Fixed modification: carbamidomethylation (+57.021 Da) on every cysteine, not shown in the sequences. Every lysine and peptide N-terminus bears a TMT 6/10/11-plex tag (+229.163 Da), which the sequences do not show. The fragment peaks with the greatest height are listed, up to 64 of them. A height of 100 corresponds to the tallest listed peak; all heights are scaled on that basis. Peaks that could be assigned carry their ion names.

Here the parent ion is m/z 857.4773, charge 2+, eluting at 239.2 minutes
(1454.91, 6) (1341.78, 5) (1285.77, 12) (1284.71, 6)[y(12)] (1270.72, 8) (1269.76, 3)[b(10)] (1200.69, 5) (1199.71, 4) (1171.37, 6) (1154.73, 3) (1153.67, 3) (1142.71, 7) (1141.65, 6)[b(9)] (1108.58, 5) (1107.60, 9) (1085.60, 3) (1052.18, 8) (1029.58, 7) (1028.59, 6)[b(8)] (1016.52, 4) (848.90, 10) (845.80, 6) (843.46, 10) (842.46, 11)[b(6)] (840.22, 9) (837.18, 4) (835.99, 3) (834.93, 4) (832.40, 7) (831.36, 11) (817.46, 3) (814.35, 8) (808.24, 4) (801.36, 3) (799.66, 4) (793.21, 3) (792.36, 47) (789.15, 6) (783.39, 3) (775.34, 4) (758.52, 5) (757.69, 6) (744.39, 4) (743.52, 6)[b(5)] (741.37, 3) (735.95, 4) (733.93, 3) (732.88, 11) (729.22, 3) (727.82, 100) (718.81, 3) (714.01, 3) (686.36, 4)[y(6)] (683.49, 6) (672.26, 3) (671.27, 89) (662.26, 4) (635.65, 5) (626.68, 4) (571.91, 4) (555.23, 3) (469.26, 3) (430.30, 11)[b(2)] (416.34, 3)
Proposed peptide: SIPDTVGELQAIEL
Certainty: more likely than not
Next best: none

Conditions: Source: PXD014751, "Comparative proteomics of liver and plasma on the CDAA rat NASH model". Sample organism: Rattus norvegicus. Proteolysis was carried out with trypsin. Acquisition: CID on Orbitrap Fusion Lumos. Fragment masses are of low resolution, good to about 0.5 m/z.